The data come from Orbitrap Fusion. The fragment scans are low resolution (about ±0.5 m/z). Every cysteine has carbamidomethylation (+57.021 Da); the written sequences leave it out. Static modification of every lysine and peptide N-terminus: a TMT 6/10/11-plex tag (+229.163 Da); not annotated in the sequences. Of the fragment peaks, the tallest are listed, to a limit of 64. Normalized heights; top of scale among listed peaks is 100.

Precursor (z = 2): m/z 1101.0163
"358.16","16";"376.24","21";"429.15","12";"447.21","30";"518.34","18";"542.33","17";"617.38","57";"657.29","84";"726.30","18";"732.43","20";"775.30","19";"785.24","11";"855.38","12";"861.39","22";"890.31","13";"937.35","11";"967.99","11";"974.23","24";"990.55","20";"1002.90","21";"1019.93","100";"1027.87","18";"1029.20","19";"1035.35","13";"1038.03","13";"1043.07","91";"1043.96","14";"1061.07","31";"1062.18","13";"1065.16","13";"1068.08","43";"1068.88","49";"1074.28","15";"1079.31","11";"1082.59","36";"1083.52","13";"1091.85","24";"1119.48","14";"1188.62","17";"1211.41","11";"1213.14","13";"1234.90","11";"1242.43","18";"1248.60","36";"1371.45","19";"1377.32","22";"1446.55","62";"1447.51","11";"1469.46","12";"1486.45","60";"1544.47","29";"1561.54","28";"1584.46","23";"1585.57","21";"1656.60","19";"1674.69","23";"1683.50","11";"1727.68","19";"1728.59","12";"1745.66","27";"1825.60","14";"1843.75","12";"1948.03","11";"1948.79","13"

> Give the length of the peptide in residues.
The peptide is 15 residues long.

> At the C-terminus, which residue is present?
The residue is lysine (K).

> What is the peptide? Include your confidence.
1. QALDS[Phospho]EEEEEDVAAK (firm, 99%)

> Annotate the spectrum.
358.16: b1; 376.24: y1; 429.15: b2; 447.21: y2; 518.34: y3; 542.33: b3; 617.38: y4; 657.29: b4; 726.30: b5-H3PO4; 732.43: y5; 855.38: b6-H3PO4; 861.39: y6; 990.55: y7; 1082.59: b7; 1083.52: b7 isotope; 1091.85: p-H2O(2+); 1119.48: y8; 1211.41: b8; 1242.43: b9-H3PO4; 1248.60: y9; 1371.45: b10-H3PO4; 1446.55: y11-H3PO4; 1447.51: y11-H3PO4 isotope; 1469.46: b10; 1486.45: b11-H3PO4; 1544.47: y11; 1561.54: y12-H3PO4; 1584.46: b11; 1656.60: b13-H3PO4; 1674.69: y13-H3PO4; 1683.50: b12; 1727.68: b14-H3PO4; 1728.59: b14-H3PO4 isotope; 1745.66: y14-H3PO4; 1825.60: b14; 1843.75: y14

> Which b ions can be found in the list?
b1, b2, b3, b4, b7, b8, b10, b11, b12 and b14.